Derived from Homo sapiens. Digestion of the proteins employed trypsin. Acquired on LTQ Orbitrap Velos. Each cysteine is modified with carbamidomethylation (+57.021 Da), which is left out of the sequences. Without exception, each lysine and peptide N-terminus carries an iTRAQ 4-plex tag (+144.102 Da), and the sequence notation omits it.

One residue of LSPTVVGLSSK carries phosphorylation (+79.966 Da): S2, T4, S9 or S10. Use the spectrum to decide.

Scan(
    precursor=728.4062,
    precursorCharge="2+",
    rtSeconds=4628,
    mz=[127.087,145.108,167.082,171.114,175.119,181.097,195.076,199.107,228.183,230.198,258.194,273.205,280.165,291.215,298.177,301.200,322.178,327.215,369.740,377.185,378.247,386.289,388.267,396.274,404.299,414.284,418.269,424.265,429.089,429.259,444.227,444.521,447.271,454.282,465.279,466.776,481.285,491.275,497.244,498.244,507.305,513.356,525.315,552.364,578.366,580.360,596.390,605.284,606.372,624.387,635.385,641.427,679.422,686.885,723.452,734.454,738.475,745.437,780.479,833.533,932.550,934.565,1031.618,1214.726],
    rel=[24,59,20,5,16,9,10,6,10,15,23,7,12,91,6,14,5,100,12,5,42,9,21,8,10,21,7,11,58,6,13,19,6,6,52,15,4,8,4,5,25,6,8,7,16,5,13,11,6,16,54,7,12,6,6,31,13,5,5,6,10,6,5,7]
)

The ions y8+ at 934.565 and y9+ at 1031.618 fit S2 and not T4. Take y3+ at 465.279, y5+ at 635.385 and y6+ at 734.454: this evidence fits S2 and not S9. Fits S2, not S10: y2+ at 378.247, y3+ at 465.279 and y5+ at 635.385. S2 is the site: LS(ph)PTVVGLSSK.

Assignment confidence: 99%
Annotation:
* 327.22 = b2-H3PO4+
* 291.22 = y1+
* 145.11 = intact tag
* 635.39 = y5+
* 465.28 = y3+
* 378.25 = y2+
* 734.45 = y6+
* 507.31 = y9-H2O++
* 258.19 = b1+
* 624.39 = b5-H3PO4+
* 578.37 = y4+
* 230.20 = a1+
* 280.17 = internal-PTV-H2O
* 679.42 = precursor-H3PO4++
* 424.27 = b3-H3PO4+
* 605.28 = b4-H2O+
* 181.10 = internal-PT-H2O
* 525.32 = b4-H3PO4+
* 273.21 = y1-H2O+
* 934.57 = y8+
* 199.11 = internal-PT
* 298.18 = internal-PTV
* 723.45 = b6-H3PO4+
* 447.27 = y3-H2O+
* 780.48 = b7-H3PO4+
* 1031.62 = y9+
* 171.11 = internal-GL